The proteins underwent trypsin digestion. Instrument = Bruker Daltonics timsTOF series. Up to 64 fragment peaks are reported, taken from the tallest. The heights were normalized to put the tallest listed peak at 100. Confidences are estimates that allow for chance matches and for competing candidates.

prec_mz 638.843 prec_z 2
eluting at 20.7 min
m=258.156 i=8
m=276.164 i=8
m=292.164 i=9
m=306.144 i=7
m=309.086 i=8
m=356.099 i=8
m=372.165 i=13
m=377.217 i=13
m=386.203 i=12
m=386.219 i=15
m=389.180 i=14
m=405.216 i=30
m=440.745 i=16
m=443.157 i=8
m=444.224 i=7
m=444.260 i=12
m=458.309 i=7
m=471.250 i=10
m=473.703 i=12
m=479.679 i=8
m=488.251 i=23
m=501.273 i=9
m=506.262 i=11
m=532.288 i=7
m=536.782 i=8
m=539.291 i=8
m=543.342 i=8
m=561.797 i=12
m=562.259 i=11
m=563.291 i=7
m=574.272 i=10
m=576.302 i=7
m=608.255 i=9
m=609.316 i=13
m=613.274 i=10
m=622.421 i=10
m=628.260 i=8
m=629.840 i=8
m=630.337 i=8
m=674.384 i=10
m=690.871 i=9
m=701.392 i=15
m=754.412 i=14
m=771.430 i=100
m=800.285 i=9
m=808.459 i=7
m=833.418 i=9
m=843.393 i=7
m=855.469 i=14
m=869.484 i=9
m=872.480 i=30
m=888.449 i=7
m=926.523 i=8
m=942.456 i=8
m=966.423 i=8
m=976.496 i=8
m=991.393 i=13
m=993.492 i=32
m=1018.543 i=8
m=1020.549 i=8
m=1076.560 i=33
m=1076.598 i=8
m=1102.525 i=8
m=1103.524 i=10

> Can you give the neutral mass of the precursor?
With 1.00728 as the proton mass, (m/z − 1.00728) × 2 = 1275.671 Da.

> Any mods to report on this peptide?
None to report.

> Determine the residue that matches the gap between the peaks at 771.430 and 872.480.
The gap is 101.050, which matches threonine (T), residue mass 101.048.

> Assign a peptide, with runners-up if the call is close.
TVGFTPPTSLTR [99%]

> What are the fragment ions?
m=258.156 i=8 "y2-H2O"
m=276.164 i=8 "y2"
m=292.164 i=9 "n/a"
m=306.144 i=7 "internal-GFT"
m=309.086 i=8 "n/a"
m=356.099 i=8 "n/a"
m=372.165 i=13 "n/a"
m=377.217 i=13 "y7-H2O^2+"
m=386.203 i=12 "n/a"
m=386.219 i=15 "y7^2+"
m=389.180 i=14 "n/a"
m=405.216 i=30 "b4"
m=440.745 i=16 "n/a"
m=443.157 i=8 "n/a"
m=444.224 i=7 "n/a"
m=444.260 i=12 "n/a"
m=458.309 i=7 "n/a"
m=471.250 i=10 "n/a"
m=473.703 i=12 "n/a"
m=479.679 i=8 "n/a"
m=488.251 i=23 "b5-H2O"
m=501.273 i=9 "y9-H2O^2+"
m=506.262 i=11 "b5"
m=532.288 i=7 "n/a"
m=536.782 i=8 "n/a"
m=539.291 i=8 "n/a"
m=543.342 i=8 "n/a"
m=561.797 i=12 "n/a"
m=562.259 i=11 "n/a"
m=563.291 i=7 "n/a"
m=574.272 i=10 "n/a"
m=576.302 i=7 "n/a"
m=608.255 i=9 "n/a"
m=609.316 i=13 "n/a"
m=613.274 i=10 "n/a"
m=622.421 i=10 "n/a"
m=628.260 i=8 "n/a"
m=629.840 i=8 "prec-H2O^2+"
m=630.337 i=8 "prec-NH3^2+"
m=674.384 i=10 "y6"
m=690.871 i=9 "n/a"
m=701.392 i=15 "n/a"
m=754.412 i=14 "y7-NH3"
m=771.430 i=100 "y7"
m=800.285 i=9 "n/a"
m=808.459 i=7 "n/a"
m=833.418 i=9 "n/a"
m=843.393 i=7 "n/a"
m=855.469 i=14 "y8-NH3"
m=869.484 i=9 "n/a"
m=872.480 i=30 "y8"
m=888.449 i=7 "b9"
m=926.523 i=8 "n/a"
m=942.456 i=8 "n/a"
m=966.423 i=8 "n/a"
m=976.496 i=8 "n/a"
m=991.393 i=13 "n/a"
m=993.492 i=32 "n/a"
m=1018.543 i=8 "n/a"
m=1020.549 i=8 "n/a"
m=1076.560 i=33 "y10"
m=1076.598 i=8 "n/a"
m=1102.525 i=8 "n/a"
m=1103.524 i=10 "n/a"